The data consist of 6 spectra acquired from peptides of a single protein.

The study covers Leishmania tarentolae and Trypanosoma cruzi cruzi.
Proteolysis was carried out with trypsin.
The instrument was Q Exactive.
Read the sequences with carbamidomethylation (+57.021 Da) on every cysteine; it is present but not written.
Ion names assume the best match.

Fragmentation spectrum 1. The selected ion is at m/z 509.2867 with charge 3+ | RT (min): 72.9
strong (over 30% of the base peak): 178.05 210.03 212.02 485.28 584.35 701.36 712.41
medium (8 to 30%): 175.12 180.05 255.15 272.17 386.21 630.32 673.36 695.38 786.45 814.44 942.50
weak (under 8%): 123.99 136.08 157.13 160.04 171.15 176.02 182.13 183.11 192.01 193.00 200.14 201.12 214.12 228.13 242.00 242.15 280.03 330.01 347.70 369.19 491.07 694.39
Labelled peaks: {"175.12": "y1", "200.14": "internal QV-CO", "214.12": "internal VN", "228.13": "internal QV", "242.15": "internal IQ", "255.15": "y2-NH3", "272.17": "y2", "369.19": "y3-NH3", "386.21": "y3", "485.28": "y4", "584.35": "y5", "630.32": "b6", "673.36": "a7", "695.38": "y6-NH3", "701.36": "b7", "712.41": "y6", "786.45": "a8", "814.44": "b8", "942.50": "b9"}
Leading candidate: TSRDLGAIQVVNPR
Conf.: confident, 99%

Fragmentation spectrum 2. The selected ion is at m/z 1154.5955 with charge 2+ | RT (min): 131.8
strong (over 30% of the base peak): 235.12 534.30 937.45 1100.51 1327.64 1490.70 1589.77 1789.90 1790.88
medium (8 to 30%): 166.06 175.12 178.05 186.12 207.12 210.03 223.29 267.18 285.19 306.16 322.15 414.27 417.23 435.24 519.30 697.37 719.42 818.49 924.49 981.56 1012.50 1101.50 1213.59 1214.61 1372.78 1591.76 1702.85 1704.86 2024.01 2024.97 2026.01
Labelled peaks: {"175.12": "y1", "186.12": "b2", "207.12": "internal PH-CO", "235.12": "internal PH", "267.18": "b3-H2O", "285.19": "b3", "306.16": "y2", "322.15": "internal PHS", "435.24": "internal PHSL", "519.30": "b5", "534.30": "internal PHSLV", "697.37": "internal PHSLVY", "719.42": "b7", "818.49": "b8", "937.45": "y7", "981.56": "b9", "1012.50": "y16++", "1100.51": "y8", "1213.59": "y9", "1214.61": "y9 isotope", "1327.64": "y10", "1490.70": "y11", "1589.77": "y12", "1702.85": "y13", "1789.90": "y14", "2024.01": "y16"}
Leading candidate: GKVPHSLVYNIYPYLEEMR
Conf.: confident, 99%

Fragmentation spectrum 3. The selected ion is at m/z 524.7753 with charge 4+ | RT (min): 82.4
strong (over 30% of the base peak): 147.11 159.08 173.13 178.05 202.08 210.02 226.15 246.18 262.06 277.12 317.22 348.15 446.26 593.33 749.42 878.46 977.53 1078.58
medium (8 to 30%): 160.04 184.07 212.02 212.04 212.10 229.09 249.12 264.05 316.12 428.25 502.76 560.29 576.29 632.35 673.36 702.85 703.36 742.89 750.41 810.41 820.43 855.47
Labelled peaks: {"147.11": "y1", "159.08": "b2", "184.07": "internal SN-H2O", "202.08": "internal SN", "212.10": "internal NP", "226.15": "internal PK", "229.09": "internal NN", "246.18": "y2", "249.12": "internal FE-CO", "277.12": "internal FE", "317.22": "y3", "348.15": "internal FEA", "428.25": "y4-H2O", "446.26": "y4", "560.29": "b11++", "593.33": "y5", "632.35": "internal PKAPTH", "702.85": "b14++", "742.89": "y14++", "749.42": "y7", "855.47": "y16++", "878.46": "y8", "977.53": "y9", "1078.58": "y10"}
Leading candidate: ASNNPKAPTHTVEGVFEAVK
Conf.: confident, 99%

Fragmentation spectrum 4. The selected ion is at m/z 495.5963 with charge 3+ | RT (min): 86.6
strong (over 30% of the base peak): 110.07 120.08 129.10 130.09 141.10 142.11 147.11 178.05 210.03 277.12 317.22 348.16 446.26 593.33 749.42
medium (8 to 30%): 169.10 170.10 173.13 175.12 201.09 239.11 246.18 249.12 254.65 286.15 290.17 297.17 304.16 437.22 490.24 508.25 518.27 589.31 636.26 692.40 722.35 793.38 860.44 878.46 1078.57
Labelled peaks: {"110.07": "immonium H", "120.08": "immonium F", "129.10": "y1-H2O", "130.09": "y1-NH3", "141.10": "a2", "147.11": "y1", "169.10": "b2", "201.09": "internal EA", "239.11": "internal TH", "246.18": "y2", "249.12": "internal FE-CO", "277.12": "internal FE", "297.17": "y5++", "304.16": "b6++", "317.22": "y3", "348.16": "internal FEA", "437.22": "internal PTHT", "446.26": "y4", "490.24": "b5-H2O", "508.25": "b5", "589.31": "b6-H2O", "593.33": "y5", "692.40": "y6", "749.42": "y7", "793.38": "b8", "860.44": "y8-H2O", "878.46": "y8", "1078.57": "y10"}
Leading candidate: APTHTVEGVFEAVK
Conf.: confident, 99%

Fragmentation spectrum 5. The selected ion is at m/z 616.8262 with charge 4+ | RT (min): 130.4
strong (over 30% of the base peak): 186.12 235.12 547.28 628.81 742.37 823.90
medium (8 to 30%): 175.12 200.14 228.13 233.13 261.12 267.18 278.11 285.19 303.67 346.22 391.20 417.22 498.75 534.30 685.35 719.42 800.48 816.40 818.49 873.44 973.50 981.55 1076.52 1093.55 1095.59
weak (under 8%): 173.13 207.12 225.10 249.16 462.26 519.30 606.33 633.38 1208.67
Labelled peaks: {"175.12": "y1", "186.12": "b2", "200.14": "internal NI-CO", "207.12": "internal PH-CO", "225.10": "internal HS", "228.13": "internal NI", "233.13": "internal YP-CO", "235.12": "internal PH", "261.12": "internal YP", "267.18": "b3-H2O", "278.11": "internal YN", "285.19": "b3", "303.67": "b6++", "391.20": "internal YNI", "417.22": "y6++", "462.26": "y3", "498.75": "y7++", "519.30": "b5", "534.30": "internal PHSLV", "547.28": "y8++", "606.33": "b6", "628.81": "y9++", "685.35": "y10++", "719.42": "b7", "742.37": "y11++", "800.48": "b8-H2O", "816.40": "y6-NH3", "818.49": "b8", "823.90": "y12++", "873.44": "y13++", "973.50": "y15++", "981.55": "b9", "1076.52": "y8-NH3", "1093.55": "y8", "1095.59": "b10", "1208.67": "b11"}
Leading candidate: GKVPHSLVYNIYPYLEEMRR
Conf.: confident, 99%

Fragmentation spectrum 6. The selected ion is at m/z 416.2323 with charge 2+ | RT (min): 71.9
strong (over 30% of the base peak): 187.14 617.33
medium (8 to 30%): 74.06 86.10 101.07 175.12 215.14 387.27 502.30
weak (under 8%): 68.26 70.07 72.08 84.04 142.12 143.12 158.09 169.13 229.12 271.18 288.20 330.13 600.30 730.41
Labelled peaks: {"72.08": "immonium V", "74.06": "a1", "86.10": "immonium L/I", "158.09": "y1-NH3", "175.12": "y1", "187.14": "a2", "215.14": "b2", "229.12": "internal LD", "271.18": "y2-NH3", "288.20": "y2", "330.13": "internal DDV", "387.27": "y3", "502.30": "y4", "600.30": "y5-NH3", "617.33": "y5", "730.41": "y6"}
Leading candidate: TLDDVLR
Conf.: confident, 99%

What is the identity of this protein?
Uncharacterized protein (LtaPh_3618400, A0A640KW77, Leishmania tarentolae).

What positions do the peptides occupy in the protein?
ASNNPKAPTHTVEGVFEAVK (258-277), APTHTVEGVFEAVK (264-277), GKVPHSLVYNIYPYLEEMR (290-308), GKVPHSLVYNIYPYLEEMRR (290-309), TLDDVLR (391-397), TSRDLGAIQVVNPR (402-415).

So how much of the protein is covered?
61 out of 431 residues (14%).